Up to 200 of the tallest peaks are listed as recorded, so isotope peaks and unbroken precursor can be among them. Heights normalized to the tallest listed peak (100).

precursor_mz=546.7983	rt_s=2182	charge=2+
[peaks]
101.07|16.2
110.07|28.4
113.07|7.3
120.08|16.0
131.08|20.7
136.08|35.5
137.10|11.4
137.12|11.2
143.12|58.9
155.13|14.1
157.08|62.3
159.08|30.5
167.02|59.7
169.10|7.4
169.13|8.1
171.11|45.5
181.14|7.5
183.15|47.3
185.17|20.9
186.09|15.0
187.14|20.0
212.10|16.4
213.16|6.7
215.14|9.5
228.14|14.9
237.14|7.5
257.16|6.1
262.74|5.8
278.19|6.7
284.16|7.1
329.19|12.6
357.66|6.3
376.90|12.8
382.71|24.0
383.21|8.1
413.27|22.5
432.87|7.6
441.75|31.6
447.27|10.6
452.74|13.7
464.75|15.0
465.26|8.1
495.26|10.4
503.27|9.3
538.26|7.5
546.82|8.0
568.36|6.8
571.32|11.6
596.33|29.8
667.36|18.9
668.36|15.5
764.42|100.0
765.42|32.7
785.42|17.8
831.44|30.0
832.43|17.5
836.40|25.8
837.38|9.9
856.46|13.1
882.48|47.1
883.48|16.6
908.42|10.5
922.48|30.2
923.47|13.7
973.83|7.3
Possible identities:
- AVGTPAGGGFPR[Label:13C(6)], 99%
Formula: C42[13C]6H75N15O14 | Explained intensity: 34% | Bond coverage: 7 of 11 | Protein match: mRNA decay activator protein ZFP36L1 (ZFP36L1, Q07352) | Protein's organism: Homo sapiens | Observed mass: 1091.582 Da | Residues the ladder does not order: A1-V2, G7-F10
Annotation: 120.08 -> imm. F, 143.12 -> a2, 171.11 -> b2, 181.14 -> y1, 186.09 -> AGG internal, 228.14 -> b3, 278.19 -> y2, 329.19 -> b4, 382.71 -> y8^2, 383.21 -> y8^2 13C, 452.74 -> y10-H2O^2, 596.33 -> y6, 667.36 -> y7, 764.42 -> y8, 765.42 -> y8 13C, 922.48 -> y10

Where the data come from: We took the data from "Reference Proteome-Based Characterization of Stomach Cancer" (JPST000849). Derived from Homo sapiens. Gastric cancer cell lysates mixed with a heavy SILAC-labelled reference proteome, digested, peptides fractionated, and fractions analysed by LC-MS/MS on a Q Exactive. Sample conditions: strain: SNU-16; material: cells; health: stomach cancer; fraction: fraction 6. Enzymatic digestion was performed using trypsin. The instrument in this experiment was Q Exactive; ions were fragmented by HCD.